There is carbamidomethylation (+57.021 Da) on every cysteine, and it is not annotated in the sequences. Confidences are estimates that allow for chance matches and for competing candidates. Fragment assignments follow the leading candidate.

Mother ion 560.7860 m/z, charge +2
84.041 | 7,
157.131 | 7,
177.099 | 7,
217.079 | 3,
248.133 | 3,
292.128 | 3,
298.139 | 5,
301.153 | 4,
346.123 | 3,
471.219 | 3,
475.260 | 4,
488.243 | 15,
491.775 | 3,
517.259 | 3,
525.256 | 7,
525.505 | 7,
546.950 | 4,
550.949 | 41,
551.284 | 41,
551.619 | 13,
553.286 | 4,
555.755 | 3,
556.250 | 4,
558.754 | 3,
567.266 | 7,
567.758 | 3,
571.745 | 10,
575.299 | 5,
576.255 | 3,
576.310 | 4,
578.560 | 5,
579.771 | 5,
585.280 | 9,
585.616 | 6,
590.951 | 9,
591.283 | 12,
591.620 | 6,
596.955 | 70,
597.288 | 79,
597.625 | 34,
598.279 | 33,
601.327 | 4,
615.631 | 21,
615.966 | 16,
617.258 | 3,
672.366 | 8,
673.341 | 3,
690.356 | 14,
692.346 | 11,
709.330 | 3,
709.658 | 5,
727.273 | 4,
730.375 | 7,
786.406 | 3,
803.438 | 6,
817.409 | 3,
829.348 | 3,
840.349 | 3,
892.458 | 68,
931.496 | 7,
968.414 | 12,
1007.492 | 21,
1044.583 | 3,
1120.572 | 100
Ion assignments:
298.139,b3-H2O
692.346,y6
892.458,y8
1007.492,y9
1120.572,p
Best hit: IDSLSEELSK
Posterior probability: 90%
Molecular formula: C47H81N11O20
Share of listed intensity explained: 25%
Protein: Chaperone protein DnaK (dnaK, A0A1N5UXW8)
Position in protein: 560-569
Residues whose order the peaks leave open: S3-L4, S5-K10

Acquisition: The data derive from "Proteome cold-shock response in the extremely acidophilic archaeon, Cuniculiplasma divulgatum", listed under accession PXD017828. The sample comes from Cuniculiplasma divulgatum. Sample conditions: strain: S5 (JCM 30642T); material: cells; medium: modified DSMZ medium 88. Protein digestion was performed with trypsin.